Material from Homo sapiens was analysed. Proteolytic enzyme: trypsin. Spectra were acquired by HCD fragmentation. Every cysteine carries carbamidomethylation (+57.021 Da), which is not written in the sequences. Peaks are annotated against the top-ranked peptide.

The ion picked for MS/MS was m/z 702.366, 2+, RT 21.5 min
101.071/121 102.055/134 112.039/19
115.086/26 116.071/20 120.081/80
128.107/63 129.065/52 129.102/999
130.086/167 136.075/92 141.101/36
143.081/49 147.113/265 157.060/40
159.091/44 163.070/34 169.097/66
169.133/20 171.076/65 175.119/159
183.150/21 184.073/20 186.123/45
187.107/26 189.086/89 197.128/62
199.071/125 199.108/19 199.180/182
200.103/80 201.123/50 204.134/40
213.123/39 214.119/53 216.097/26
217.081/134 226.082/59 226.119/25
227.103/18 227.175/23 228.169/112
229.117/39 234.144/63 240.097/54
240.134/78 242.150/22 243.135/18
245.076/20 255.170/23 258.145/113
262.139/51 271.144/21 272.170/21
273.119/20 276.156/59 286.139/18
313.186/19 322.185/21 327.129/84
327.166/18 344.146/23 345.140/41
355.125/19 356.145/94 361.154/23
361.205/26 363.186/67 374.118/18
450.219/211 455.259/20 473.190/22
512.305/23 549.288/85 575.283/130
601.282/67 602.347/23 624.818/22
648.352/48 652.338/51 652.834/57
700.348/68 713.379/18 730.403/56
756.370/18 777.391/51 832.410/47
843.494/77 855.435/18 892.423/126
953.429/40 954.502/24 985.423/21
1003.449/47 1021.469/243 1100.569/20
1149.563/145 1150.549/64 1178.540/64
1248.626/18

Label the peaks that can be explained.
* 102.06 = imm(E)
* 128.11 = a1
* 129.10 = y1-18
* 130.09 = y1-17
* 147.11 = y1
* 227.18 = a2
* 255.17 = b2
* 258.15 = y2-18
* 276.16 = y2
* 344.15 = int DEV
* 363.19 = y3
* 374.12 = int EDE
* 450.22 = y4
* 473.19 = int EDEV
* 512.31 = b4
* 549.29 = y5
* 575.28 = y10^2+
* 624.82 = y11^2+
* 648.35 = y6
* 756.37 = b6
* 777.39 = y7
* 855.44 = b7
* 892.42 = y8
* 954.50 = b8
* 1003.45 = y9-18
* 1021.47 = y9
* 1149.56 = y10
* 1248.63 = y11

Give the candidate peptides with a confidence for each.
1) [Acetyl]-LVKEDEVVSSEK | high, 99%

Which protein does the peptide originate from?
Reticulon-4 (RTN4, Q9NQC3), residues 353 to 364.

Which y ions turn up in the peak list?
y1, y2, y3, y4, y5, y6, y7, y8, y9, y10 and y11.

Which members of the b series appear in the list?
b2, b4, b6, b7 and b8.